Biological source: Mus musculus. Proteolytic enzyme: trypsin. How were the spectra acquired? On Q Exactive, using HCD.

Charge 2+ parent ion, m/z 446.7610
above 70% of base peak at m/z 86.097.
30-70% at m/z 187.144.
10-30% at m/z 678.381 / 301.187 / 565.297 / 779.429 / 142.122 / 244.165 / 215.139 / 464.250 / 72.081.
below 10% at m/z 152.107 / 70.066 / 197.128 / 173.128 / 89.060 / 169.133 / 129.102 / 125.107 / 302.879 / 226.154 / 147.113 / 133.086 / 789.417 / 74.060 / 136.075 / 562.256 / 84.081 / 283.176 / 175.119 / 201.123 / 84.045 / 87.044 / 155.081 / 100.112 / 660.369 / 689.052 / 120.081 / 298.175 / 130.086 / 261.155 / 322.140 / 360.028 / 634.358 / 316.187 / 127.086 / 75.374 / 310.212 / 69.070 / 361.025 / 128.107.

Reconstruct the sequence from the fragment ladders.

A neutral mass of 891.507 Da follows from the precursor at m/z 446.7610 with charge 2+.

y series, read from the C-terminus, starting from water plus a proton (19.018):
y1 147.113: +128.095 = K
y2 244.165: +97.052 = P
y3 301.187: +57.022 = G
y4 464.250: +163.063 = Y
y5 565.297: +101.047 = T
y6 678.381: +113.084 = L/I
y7 779.429: +101.048 = T
Remaining mass between the last y ion and MH+: 113.09 = L/I

The matched sequence, LTITYGPK, has a theoretical mass of 891.507 Da. The masses do not tell L from I, so that choice is not read from the ladders.

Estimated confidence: very strong, 99%
Assignments:
86.097	L/I immonium
187.144	a2
678.381	y6
301.187	y3
565.297	y5
779.429	y7
244.165	y2
215.139	b2
464.250	y4
70.066	P immonium
197.128	b2-H2O
129.102	y1-H2O
226.154	y2-H2O
147.113	y1
74.060	T immonium
136.075	Y immonium
84.081	K-NH3 immonium
283.176	y3-H2O
155.081	internal-GP
660.369	y6-H2O
298.175	internal-TIT-H2O
130.086	y1-NH3
322.140	internal-TYG
316.187	internal-TIT
127.086	internal-GP-CO
310.212	b3-H2O